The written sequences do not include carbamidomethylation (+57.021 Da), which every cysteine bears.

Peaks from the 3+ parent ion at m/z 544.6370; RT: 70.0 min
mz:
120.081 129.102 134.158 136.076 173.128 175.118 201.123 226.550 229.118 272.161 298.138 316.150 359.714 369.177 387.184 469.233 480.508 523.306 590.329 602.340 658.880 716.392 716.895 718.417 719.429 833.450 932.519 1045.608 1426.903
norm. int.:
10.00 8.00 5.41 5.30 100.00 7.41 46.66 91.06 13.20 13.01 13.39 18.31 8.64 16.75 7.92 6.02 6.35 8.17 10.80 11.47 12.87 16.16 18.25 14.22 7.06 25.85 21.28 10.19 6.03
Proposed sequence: SLDLSALVDKGSLGTR
Match confidence: 99%
Theoretical neutral mass: 1630.8890 Da | Matched intensity: 69% | Bonds covered: 9 of 15 | Residues the ladder does not order: S1-L2, S5-A6, G11-T15
Annotation:
173.128,a2
175.118,y1
201.123,b2
229.118,int LD
272.161,int LSA
298.138,b3-H2O
316.150,b3
359.714,y7++
523.306,y10++
590.329,y6
602.340,y12++
658.880,y13++
716.392,y14++
716.895,y14++ 13C
718.417,y7
833.450,y8
932.519,y9
1045.608,y10

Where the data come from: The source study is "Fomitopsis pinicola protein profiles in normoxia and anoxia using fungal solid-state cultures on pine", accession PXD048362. The sample analysed here came from Fomitopsis pinicola. The protease used was trypsin. The mass spectrometer used for acquisition was Orbitrap Exploris 480.